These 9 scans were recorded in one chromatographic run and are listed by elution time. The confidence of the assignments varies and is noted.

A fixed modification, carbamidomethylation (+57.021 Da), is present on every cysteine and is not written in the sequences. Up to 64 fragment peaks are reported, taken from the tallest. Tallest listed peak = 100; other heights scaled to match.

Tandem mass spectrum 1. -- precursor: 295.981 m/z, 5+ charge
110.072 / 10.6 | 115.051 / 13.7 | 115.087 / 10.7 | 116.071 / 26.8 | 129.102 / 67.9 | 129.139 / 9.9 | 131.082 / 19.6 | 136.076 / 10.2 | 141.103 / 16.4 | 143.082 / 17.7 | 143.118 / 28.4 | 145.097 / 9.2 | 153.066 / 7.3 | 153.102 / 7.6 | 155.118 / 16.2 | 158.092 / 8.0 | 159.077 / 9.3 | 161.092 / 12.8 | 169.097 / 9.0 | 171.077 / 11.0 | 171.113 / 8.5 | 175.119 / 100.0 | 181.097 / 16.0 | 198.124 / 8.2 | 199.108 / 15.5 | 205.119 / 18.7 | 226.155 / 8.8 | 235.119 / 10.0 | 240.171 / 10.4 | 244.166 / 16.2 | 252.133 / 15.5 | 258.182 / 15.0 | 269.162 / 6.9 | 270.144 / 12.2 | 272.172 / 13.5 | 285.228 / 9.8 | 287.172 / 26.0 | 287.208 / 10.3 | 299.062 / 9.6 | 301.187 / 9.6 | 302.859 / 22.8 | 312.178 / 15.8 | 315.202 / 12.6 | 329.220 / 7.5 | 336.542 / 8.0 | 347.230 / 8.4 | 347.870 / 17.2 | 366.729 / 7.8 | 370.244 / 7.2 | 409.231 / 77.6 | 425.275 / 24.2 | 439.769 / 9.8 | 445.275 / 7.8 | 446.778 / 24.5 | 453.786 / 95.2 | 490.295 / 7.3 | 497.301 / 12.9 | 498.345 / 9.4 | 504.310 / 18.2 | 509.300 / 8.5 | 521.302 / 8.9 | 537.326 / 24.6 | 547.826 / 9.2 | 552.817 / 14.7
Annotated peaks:
y1 +R	175.119
y2 +H	312.178
y3 +P	409.231
y3++	205.119
y4 +K	537.326
y8++	439.769
y9++ +T	490.295
b2 +K[+42.0470]S	258.182
b3 +A	329.220
y1-NH3	158.092
b2-H2O	240.171
int(PAT-H2O)	252.133
int(PAT)	270.144
immonium H	110.072
Rank 1: K[+42.0470]SAPATGGVKKPHR
Certainty: very low

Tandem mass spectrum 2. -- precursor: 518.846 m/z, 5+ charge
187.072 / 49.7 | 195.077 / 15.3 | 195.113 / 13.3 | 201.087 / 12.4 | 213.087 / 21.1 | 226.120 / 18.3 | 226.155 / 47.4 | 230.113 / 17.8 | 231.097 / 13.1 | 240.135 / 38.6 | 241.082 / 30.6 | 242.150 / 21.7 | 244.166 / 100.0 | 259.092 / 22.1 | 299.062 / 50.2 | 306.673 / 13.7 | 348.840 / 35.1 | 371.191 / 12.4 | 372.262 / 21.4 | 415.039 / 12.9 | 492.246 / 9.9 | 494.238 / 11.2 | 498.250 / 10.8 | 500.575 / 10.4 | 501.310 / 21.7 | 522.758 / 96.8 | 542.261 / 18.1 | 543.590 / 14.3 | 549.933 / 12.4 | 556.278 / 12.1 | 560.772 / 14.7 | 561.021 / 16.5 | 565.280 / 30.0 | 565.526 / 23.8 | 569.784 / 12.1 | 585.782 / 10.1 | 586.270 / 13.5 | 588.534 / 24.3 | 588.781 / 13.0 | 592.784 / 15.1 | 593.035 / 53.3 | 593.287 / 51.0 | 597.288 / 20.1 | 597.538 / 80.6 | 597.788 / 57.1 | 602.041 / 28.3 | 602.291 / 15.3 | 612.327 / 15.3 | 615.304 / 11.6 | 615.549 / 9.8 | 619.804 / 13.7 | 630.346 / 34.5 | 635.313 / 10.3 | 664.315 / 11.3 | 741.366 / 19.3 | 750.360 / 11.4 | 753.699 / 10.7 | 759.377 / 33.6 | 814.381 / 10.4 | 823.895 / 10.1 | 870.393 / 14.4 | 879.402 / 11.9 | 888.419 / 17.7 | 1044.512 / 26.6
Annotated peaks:
y2 +PK	244.166
y18++	870.393
b2 +QP	226.120
y2-H2O	226.155
Rank 1: QPRGQQRQGGPPAADAAGPDDM[+15.9949]EPK
Certainty: very low

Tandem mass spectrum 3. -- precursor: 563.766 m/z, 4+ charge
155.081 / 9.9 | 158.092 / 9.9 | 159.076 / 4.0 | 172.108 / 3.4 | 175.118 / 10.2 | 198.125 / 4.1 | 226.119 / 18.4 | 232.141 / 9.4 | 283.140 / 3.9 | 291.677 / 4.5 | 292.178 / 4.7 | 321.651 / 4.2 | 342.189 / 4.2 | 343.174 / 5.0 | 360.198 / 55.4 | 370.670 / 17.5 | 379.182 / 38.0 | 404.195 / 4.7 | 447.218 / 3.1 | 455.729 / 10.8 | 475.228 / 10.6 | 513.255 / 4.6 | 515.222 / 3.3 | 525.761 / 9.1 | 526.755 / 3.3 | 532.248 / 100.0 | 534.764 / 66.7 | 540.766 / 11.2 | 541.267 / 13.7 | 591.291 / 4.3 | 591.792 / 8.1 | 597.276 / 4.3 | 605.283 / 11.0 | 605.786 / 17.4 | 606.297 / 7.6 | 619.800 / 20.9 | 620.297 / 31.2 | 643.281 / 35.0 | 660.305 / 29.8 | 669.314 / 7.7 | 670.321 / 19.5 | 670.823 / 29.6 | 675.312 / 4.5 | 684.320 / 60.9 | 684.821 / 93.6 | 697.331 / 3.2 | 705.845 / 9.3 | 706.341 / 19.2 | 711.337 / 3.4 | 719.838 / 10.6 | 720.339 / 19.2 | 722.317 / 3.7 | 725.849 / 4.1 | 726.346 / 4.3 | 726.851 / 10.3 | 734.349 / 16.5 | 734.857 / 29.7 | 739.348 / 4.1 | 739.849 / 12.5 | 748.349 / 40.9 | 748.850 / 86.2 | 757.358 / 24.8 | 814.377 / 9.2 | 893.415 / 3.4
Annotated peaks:
y1 +R	175.118
y2 +G	232.141
y3 +Q	360.198
y4 +D	475.228
y5 +G	532.248
y6 +Q	660.305
y7 +P	757.358
y7++	379.182
y8 +G	814.377
b2 +GT	159.076
b11++	534.764
b12++ +P[+15.9949]	591.291
b13++ +G	619.800
b14++ +E	684.320
b15++ +A	719.838
b16++ +G	748.349
y1-NH3	158.092
y3-H2O	342.189
y3-NH3	343.174
y5-NH3	515.222
y6-NH3	643.281
y6-H2O++	321.651
y7-H2O	739.348
y7-NH3++	370.670
b11-H2O++	525.761
b14-H2O++	675.312
int(GP)	155.081
int(PQ-CO)	198.125
int(PQ)	226.119
int(GPQ)	283.140
b13++ M+1	620.297
b14++ M+1	684.821
Rank 1: GTP[+15.9949]GTRGPRGDP[+15.9949]GEAGPQGDQGR
Certainty: medium

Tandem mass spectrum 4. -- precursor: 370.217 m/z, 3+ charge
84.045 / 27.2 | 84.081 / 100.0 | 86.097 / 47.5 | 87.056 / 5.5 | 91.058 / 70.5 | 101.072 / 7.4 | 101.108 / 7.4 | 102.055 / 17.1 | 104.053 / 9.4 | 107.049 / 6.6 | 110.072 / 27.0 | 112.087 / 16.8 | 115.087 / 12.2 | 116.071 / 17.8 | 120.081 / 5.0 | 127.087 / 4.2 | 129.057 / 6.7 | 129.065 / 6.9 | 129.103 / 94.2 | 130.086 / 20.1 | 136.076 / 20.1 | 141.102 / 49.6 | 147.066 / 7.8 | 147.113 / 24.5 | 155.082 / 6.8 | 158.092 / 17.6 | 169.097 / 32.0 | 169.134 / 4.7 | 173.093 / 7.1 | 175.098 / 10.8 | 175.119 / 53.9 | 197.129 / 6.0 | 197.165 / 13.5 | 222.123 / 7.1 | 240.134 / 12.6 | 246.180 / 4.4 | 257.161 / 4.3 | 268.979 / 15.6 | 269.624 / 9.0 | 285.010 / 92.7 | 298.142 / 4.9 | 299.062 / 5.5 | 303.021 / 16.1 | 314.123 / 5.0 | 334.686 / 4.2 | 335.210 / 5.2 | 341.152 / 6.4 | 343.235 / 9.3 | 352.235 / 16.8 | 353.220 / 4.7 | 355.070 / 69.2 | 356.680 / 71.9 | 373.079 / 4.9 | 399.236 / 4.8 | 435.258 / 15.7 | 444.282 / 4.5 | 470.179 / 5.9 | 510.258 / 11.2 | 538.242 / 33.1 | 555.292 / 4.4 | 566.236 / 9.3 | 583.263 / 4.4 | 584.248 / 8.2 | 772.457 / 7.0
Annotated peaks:
y1 +K	147.113
y2 +V	246.180
y3 +P	343.235
y4 +T	444.282
y7 +AEK	772.457
y8++ +P	435.258
b2 +AP	169.097
b3 +A	240.134
y1-H2O	129.103
y1-NH3	130.086
b3-H2O	222.123
a2	141.102
immonium E-H2O	84.045
immonium K-NH3	84.081
immonium K	101.108
immonium E	102.055
Rank 1: APAPAEKTPVK
Certainty: fairly high

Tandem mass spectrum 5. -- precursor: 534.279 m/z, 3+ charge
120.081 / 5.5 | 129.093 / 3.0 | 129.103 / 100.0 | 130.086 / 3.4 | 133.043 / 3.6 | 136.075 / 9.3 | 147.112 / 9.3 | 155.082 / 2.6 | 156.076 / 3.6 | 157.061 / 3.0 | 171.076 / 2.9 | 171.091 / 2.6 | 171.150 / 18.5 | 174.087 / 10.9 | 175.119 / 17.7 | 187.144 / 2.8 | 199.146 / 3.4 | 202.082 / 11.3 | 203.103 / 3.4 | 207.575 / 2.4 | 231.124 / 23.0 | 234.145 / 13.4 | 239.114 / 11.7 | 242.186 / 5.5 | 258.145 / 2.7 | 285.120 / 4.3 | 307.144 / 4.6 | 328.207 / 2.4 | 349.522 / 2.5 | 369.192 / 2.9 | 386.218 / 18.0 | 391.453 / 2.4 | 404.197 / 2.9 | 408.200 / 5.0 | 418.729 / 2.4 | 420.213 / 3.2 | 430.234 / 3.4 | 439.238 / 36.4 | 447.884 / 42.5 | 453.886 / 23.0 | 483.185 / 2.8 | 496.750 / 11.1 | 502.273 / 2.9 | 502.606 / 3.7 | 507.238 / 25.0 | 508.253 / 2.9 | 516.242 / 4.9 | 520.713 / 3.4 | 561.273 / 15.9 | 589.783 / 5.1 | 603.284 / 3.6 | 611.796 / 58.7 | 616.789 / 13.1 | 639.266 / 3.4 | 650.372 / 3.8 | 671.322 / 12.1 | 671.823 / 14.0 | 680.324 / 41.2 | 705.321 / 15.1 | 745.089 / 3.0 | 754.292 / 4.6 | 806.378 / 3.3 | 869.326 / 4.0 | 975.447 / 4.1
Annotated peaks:
y1 +R	175.119
y4 +PGG	386.218
y8++	439.238
y9++ +N[+0.9840]	496.750
y10++ +E	561.273
y11++ +T	611.796
y11+++	408.200
y12++ +H	680.324
y12+++	453.886
b2 +LK	242.186
y4-NH3	369.192
y8-H2O++	430.234
y11-NH3++	603.284
y12-H2O++	671.322
int(HTEN[+0.9840])	483.185
immonium F	120.081
y12-H2O++ M+1	671.823
Rank 1: LKHTEN[+0.9840]TFSRPGGR
Certainty: high

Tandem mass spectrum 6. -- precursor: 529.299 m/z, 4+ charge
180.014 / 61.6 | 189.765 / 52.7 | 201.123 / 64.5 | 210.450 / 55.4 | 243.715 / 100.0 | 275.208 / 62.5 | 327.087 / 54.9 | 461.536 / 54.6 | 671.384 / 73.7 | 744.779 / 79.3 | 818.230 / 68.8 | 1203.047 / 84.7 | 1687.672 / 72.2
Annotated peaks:
y2 +KK	275.208
y17+++	671.384
b2 +TV	201.123
Rank 1: TVDLELEAQIDILRDNKK selected as M+1
Certainty: very low

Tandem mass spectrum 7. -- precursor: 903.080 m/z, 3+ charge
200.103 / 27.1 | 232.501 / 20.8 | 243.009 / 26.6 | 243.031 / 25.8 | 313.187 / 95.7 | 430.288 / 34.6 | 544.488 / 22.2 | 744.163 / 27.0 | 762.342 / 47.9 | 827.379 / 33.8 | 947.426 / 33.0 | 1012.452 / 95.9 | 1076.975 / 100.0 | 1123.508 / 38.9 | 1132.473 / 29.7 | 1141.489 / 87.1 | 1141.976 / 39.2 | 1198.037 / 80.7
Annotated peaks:
y3 +RVR	430.288
y13++	762.342
y17++	1012.452
y18++ +E	1076.975
y19++ +E	1141.489
y20++ +L	1198.037
b3 +IAQ	313.187
int(AQ)	200.103
Rank 1: IAQLEEELEEEQGN[+0.9840]MEAMSDRVR
Certainty: low
Alternative assignments: IAQLEEELEEEQ[+0.9840]GNMEAMSDRVR, very low

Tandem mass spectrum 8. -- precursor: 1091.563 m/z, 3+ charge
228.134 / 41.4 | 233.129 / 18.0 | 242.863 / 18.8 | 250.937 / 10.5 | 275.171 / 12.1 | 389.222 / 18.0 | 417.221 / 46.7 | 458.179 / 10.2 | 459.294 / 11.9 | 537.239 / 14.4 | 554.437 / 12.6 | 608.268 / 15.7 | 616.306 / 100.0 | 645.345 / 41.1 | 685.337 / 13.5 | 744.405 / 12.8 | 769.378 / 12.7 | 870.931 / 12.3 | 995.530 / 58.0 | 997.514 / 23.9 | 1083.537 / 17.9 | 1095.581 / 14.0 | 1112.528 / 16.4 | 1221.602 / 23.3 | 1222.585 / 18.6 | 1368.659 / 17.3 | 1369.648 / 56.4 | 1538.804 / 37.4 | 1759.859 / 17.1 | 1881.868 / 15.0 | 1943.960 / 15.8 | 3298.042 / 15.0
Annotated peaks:
y6	616.306
y7 +K	744.405
y11	1222.585
y12 +F	1369.648
y12++	685.337
y15 +NYI	1759.859
y17 +AL	1943.960
b2 +NL	228.134
int(PYK)	389.222
Rank 1: NLPYKGGNTLTGLALNYIFEN[+0.9840]SFKPEAGSR
Certainty: very low
Alternative assignments: NLPYKGGNTLTGLALN[+0.9840]YIFENSFKPEAGSR, very low; NLPYKGGNTLTGLALNYIFENSFKPEAGSR selected as M+1, very low

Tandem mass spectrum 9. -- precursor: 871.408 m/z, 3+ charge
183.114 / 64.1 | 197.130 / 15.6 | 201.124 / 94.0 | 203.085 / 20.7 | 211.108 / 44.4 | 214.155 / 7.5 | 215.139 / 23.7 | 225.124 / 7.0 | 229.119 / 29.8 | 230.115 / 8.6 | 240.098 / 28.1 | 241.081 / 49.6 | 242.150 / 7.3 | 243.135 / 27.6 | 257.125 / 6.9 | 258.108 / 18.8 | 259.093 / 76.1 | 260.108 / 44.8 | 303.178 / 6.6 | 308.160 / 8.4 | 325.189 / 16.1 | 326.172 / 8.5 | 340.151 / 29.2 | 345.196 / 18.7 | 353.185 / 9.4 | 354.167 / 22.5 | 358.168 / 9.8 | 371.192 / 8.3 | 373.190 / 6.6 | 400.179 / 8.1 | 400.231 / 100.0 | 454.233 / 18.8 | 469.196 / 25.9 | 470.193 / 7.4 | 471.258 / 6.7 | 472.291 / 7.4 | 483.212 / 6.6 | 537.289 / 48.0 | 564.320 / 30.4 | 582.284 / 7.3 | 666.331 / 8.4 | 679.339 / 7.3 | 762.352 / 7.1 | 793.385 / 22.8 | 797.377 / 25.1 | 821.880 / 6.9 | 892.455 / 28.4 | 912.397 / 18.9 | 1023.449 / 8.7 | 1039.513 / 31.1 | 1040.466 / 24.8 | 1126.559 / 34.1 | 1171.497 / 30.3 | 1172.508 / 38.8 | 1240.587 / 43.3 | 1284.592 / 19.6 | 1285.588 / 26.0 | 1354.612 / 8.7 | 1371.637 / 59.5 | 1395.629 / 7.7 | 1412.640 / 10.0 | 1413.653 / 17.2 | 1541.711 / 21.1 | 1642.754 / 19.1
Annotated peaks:
y2 +QR	303.178
y3 +P	400.231
y4 +H	537.289
y5 +E	666.331
y6 +M	797.377
y7 +D	912.397
y8 +Q	1040.466
y9 +M	1171.497
y10 +L	1284.592
y11 +Q	1412.640
y12 +Q[+0.9840]	1541.711
y13 +T	1642.754
y13++	821.880
b2 +EV	229.119
y8-NH3	1023.449
y11-NH3	1395.629
y12-H2O++	762.352
b2-H2O	211.108
b3-H2O	340.151
b4-H2O	469.196
b5-H2O	582.284
a2	201.124
int(LEQ-H2O)	353.185
int(LEQ)	371.192
int(QLM)	373.190
y9 M+1	1172.508
y10 M+1	1285.588
Rank 1: EVEELEQLTQ[+0.9840]QLMQDMEHPQR
Certainty: low
Alternative assignments: EVEELEQLTQQLMQDMEHPQR selected as M+1, very low; EVEELEQLTQQ[+0.9840]LMQDMEHPQR, very low

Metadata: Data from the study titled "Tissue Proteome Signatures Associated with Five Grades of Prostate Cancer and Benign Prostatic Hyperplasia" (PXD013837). Sample organism: Homo sapiens. Sample conditions: material: prostate tissue; clinical group: benign prostatic hyperplasia. Proteolysis was carried out with trypsin. Tandem mass spectra were obtained on Q Exactive by means of HCD fragmentation.